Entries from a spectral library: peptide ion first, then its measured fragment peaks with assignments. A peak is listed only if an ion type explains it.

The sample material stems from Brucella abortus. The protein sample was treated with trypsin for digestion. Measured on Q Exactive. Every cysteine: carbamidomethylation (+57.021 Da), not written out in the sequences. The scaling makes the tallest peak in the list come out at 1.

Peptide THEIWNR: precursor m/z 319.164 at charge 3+
(158.093 0.042) [y1-NH3] (159.092 1.000) [W immonium] (175.120 0.357) [y1] (211.121 0.059) [a2]
(221.103 0.030) [b2-H2O] (229.611 0.033) [y3-NH3++] (239.114 0.600) [b2] (267.107 0.047) [int HE]
(272.136 0.307) [y2-NH3] (289.162 0.792) [y2] (350.145 0.086) [b3-H2O] (368.157 0.654) [b3]
(481.242 0.056) [b4]
Certainty: 0.99

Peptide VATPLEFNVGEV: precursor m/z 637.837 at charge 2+
(120.081 0.293) [F immonium] (143.118 0.388) [a2] (171.113 0.866) [b2] (229.119 1.000) [y2-H2O]
(247.129 0.157) [y2] (272.161 0.455) [b3] (286.140 0.558) [y3-H2O] (304.151 0.221) [y3]
(312.194 0.071) [int TPL] (340.187 0.897) [int PLE] (361.190 0.187) [int FNV] (373.152 0.173) [int EFN-H2O]
(391.162 0.077) [int EFN] (400.185 0.070) [int NVGE] (403.221 0.161) [y4] (441.233 0.211) [int TPLE]
(464.289 0.169) [b5-H2O] (487.259 0.338) [int PLEF] (593.331 0.342) [b6-H2O] (601.298 0.461) [int PLEFN]
(611.342 0.210) [b6] (700.365 0.446) [int PLEFNV] (758.406 0.100) [b7] (854.440 0.409) [b8-H2O]
(872.451 0.275) [b8]
Certainty: 0.99

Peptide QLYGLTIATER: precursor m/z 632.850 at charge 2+
(136.076 0.432) [Y immonium] (143.119 0.015) [int GL-CO] (171.113 0.019) [int GL] (175.120 0.154) [y1]
(214.156 0.415) [a2] (221.092 0.050) [int YG] (224.140 0.219) [b2-H2O] (225.123 0.025) [b2-NH3]
(242.151 0.134) [b2] (254.151 0.016) [int GLT-H2O] (272.160 0.014) [int GLT] (304.163 0.014) [y2]
(334.176 0.014) [int LYG] (387.204 0.028) [b3-H2O] (388.187 0.206) [b3-NH3] (405.212 0.133) [b3]
(435.224 0.018) [int YGLT] (444.226 0.023) [b4-H2O] (445.209 0.162) [b4-NH3] (459.219 0.016) [y4-NH3]
(476.247 0.225) [y4] (503.267 0.015) [y9-H2O++] (558.287 0.016) [b5-NH3] (589.331 0.215) [y5]
(623.845 0.228) [p-H2O++] (659.346 0.022) [b6-NH3] (690.380 0.585) [y6] (803.463 0.145) [y7]
(842.478 0.021) [b8-H2O] (843.461 0.015) [b8-NH3] (860.485 0.643) [b8] (1005.534 0.020) [y9-H2O]
(1023.549 1.000) [y9] (1136.630 0.055) [y10]
Certainty: 0.99

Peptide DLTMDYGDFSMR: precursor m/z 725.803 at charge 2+
(120.081 0.078) [F immonium] (175.119 0.095) [y1] (201.124 0.872) [a2] (205.101 0.224) [int TM-CO]
(229.119 0.509) [b2] (233.096 0.085) [int TM] (247.075 0.055) [int MD] (312.155 0.298) [b3-H2O]
(330.166 0.216) [b3] (348.123 0.194) [int TMD] (540.266 0.425) [y4] (712.310 0.594) [y6]
(875.375 0.957) [y7] (990.401 1.000) [y8] (1121.441 0.582) [y9] (1222.489 0.337) [y10]
Certainty: 0.99